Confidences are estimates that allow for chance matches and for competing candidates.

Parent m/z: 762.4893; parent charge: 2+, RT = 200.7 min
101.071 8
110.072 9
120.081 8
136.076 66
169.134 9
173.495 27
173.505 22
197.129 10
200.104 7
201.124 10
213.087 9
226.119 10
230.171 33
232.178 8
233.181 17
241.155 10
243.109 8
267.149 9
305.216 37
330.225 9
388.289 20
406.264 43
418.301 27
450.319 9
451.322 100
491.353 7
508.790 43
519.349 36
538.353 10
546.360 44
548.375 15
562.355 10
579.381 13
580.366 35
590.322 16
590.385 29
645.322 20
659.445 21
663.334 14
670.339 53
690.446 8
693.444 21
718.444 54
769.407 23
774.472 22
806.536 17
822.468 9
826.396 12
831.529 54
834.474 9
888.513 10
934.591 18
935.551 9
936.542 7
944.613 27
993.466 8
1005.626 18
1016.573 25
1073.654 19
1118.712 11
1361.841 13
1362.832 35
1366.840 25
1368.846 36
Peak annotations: 451.32: y1, 580.37: y2, 693.44: y3, 806.54: y4, 934.59: y5, 1005.63: y6, 1118.71: y7, 406.26: b1, 519.35: b2, 590.39: b3, 718.44: b4, 831.53: b5, 944.61: b6, 1073.65: b7, 562.36: y2-H2O, 491.35: a2, 690.45: a4, 101.07: Q immonium, 305.22: intact tag
Leading candidate: (+304.21)-TIAQLIEK(+304.21) [99%]
Mods: a TMTpro tag on the N-terminus and a TMTpro tag on K8 | Monoisotopic mass: 1522.9580 Da | Backbone bonds with an ion: 7 of 7 | Source protein: Protein CIP2A (Cip2a, Q8BWY9) | Residues: 778-785 | Protein's organism: Mus musculus | Observed mass: 1522.964 Da | Residues the ladder does not order: none
Looks chimeric with: (+304.21)-LQLDNQYAVLENQK(+304.21), charge 3, m/z 762.10; its peaks: 546.36: b2, 579.38: y2, 659.45: b3, 774.47: b4, 822.47: y4, 888.51: b5, 935.55: y5, 1016.57: b6

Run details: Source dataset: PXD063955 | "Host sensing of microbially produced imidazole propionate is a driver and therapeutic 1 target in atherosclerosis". The sample analysed here came from Mus musculus. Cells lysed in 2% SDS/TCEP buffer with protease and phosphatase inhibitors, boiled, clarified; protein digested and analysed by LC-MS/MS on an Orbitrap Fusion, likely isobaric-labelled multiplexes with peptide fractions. The peptides result from digestion with trypsin. Fragmentation: HCD; instrument: Orbitrap Fusion.